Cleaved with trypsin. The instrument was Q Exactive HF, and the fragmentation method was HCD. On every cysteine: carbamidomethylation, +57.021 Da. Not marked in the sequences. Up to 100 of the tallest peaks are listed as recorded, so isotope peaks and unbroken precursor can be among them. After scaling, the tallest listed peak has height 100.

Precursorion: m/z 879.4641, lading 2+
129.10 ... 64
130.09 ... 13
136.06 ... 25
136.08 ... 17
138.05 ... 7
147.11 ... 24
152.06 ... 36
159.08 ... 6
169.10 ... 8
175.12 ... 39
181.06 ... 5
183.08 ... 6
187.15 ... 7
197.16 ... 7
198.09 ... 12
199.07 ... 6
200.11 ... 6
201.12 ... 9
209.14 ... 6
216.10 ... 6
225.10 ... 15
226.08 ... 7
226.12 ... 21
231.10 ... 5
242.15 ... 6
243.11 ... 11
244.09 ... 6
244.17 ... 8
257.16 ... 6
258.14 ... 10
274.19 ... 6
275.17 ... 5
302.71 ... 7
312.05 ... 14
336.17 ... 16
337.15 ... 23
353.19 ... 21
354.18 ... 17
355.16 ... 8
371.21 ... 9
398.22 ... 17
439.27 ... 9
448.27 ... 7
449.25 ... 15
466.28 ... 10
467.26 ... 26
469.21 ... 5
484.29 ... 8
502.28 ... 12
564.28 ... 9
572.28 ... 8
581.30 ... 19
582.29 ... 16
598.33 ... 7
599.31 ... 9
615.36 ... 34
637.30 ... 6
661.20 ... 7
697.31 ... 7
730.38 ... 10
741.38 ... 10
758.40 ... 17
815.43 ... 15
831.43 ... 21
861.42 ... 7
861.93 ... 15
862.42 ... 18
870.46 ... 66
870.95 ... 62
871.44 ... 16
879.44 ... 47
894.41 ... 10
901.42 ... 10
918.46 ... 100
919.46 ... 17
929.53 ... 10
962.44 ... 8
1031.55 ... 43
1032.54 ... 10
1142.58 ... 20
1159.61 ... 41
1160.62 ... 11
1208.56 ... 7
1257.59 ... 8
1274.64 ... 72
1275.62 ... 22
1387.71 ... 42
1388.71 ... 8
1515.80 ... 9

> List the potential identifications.
QNKLDQISTDLNNVR
Probability correct: 0.99
Runners-up: nothing close

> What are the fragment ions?
y1	175.12
internal-IS	201.12
internal-DQ-CO	216.10
b2-H2O	225.10
b2-NH3	226.08
internal-QI	242.15
b2	243.11
internal-DQ	244.09
y2-NH3	257.16
y2	274.19
b3-H2O	353.19
b3-NH3	354.18
b3	371.21
b4-H2O	466.28
b4-NH3	467.26
b4	484.29
y4	502.28
b10(2+)	572.28
b5-H2O	581.30
b5-NH3	582.29
y5-NH3	598.33
b5	599.31
y5	615.36
y6	730.38
y13(2+)	758.40
y14(2+)	815.43
y7	831.43
precursor-H2O(2+)	870.46
precursor-H2O(2+)+i	870.95
y8-NH3	901.42
y8	918.46
y9	1031.55
y10-NH3	1142.58
y10	1159.61
y11-NH3	1257.59
y11	1274.64
y12	1387.71
y12+i	1388.71
y13	1515.80

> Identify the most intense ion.
The signal at m/z 918.46 corresponds to y8, namely the last 8 residues (STDLNNVR), charge 1+.

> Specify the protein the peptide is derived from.
Oligomycin sensitivity conferral protein (atp-3, Q7JNG1, Caenorhabditis elegans), residues 66 to 80.

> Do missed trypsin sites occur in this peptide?
The number of missed sites is 1: after K3.

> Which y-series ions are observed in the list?
y1, y2, y4, y5, y6, y7, y8, y9, y10, y11, y12, y13 and y14.